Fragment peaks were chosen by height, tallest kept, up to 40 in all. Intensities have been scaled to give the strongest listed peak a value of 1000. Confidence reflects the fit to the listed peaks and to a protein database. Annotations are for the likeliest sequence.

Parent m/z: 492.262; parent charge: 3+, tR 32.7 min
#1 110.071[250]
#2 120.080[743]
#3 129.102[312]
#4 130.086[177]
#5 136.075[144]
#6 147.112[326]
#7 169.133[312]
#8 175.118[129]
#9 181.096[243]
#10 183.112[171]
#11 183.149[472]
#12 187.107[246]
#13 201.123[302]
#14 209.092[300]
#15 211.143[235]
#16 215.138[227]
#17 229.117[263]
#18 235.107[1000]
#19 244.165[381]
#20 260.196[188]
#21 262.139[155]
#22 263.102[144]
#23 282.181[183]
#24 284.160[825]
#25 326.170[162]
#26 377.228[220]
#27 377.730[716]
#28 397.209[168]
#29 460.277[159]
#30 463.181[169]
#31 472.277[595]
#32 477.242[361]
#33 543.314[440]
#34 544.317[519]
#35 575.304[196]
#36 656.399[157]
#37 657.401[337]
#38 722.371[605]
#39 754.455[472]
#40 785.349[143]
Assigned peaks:
m/z 175.118: y_1
m/z 326.170: b_3-H2O
m/z 477.242: y_5
Suggested sequence: TEIDEVVLVGGSTR
Confidence: 60%

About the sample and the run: Sample organism: Homo sapiens. Experimental condition: material: conditioned medium; strain: follower subpopulation. The digestion used trypsin. Spectra were acquired by HCD fragmentation; the instrument was Thermo Orbitrap Fusion Lumos Tribrid.